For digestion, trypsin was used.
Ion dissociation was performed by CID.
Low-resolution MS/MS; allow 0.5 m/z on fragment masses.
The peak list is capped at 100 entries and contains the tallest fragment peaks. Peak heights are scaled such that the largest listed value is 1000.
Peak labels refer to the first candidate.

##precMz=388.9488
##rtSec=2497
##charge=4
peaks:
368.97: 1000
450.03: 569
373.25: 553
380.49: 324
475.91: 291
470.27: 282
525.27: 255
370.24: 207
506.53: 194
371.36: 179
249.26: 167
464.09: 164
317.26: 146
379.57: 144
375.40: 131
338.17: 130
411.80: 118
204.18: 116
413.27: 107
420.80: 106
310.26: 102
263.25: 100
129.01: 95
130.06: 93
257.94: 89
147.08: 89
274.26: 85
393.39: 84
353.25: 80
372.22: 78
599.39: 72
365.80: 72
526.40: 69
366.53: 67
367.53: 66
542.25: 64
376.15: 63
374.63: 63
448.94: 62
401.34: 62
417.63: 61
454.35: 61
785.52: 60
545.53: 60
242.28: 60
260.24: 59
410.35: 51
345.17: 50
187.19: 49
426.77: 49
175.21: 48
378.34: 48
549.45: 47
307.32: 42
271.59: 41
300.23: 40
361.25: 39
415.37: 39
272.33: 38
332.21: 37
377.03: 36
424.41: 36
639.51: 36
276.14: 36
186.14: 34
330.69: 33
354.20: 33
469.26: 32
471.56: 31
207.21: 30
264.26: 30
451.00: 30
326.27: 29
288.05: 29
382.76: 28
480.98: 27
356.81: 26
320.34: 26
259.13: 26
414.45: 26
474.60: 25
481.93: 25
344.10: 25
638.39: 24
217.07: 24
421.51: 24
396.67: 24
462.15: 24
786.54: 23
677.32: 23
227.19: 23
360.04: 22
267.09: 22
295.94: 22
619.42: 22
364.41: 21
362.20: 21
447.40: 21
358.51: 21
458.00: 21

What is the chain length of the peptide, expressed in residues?
It has 11 residues.

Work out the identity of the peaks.
129.01 is y1-H2O, 147.08 is y1, 338.17 is y7³⁺, 393.39 is y5²⁺, 413.27 is y3, 414.45 is y3 isotope, 450.03 is y6²⁺, 475.91 is y10³⁺, 506.53 is y7²⁺, 525.27 is b4-NH3, 526.40 is b4-NH3 isotope, 542.25 is b4, 599.39 is y4

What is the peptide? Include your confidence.
KM[+15.9949]EHILWWHEK
Confidence: 98%

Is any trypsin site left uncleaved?
1; cleavage was missed after K1.

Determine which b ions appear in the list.
b4.